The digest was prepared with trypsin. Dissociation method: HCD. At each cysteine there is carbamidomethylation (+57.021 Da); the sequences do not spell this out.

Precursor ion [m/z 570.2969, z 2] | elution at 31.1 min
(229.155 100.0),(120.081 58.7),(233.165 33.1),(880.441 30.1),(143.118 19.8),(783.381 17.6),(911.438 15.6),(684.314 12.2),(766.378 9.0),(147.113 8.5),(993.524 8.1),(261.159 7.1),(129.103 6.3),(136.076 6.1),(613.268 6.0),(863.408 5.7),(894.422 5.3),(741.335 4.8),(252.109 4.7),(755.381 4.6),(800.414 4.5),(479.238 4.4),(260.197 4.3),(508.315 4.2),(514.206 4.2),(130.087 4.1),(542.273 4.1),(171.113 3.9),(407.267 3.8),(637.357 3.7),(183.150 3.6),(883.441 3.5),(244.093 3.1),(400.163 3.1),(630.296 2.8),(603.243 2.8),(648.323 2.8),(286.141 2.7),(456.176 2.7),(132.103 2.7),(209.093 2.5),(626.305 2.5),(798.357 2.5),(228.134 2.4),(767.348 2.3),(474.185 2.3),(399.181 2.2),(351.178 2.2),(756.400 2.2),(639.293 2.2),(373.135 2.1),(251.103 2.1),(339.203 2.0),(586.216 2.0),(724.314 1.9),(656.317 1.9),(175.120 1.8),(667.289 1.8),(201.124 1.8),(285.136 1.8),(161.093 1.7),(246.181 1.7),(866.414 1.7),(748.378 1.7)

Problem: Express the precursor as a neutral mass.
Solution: 1138.579 Da, found by subtracting 1.00728 from the m/z and multiplying the difference by 2.

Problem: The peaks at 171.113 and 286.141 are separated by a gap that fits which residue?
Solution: A residue mass of 115.027, that of aspartate (D), matches the observed gap of 115.028.

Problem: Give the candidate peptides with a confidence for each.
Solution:
* GIDFHNVQPL (99%)

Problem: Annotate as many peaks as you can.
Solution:
immonium F	120.081
y1	132.103
a2	143.118
b2	171.113
VQ internal	228.134
y2	229.155
HN internal	252.109
FH internal	285.136
b3	286.141
y3-18	339.203
HNV internal	351.178
FHN internal	399.181
DFH internal	400.163
HNVQ internal	479.238
DFHN internal	514.206
a6	656.317
b6-17	667.289
b6	684.314
a7	755.381
b7	783.381
a8	883.441
b8-17	894.422
b8	911.438

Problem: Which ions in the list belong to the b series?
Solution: b2, b3, b6, b7 and b8.

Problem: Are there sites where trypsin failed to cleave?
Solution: Missed cleavages: none.

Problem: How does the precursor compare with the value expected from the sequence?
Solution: Calculated m/z 570.2958 implies an error of +1.9 ppm.

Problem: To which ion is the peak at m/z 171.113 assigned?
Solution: You are looking at b2 at m/z 171.113, which corresponds to the first 2 residues (GI), charge 1+.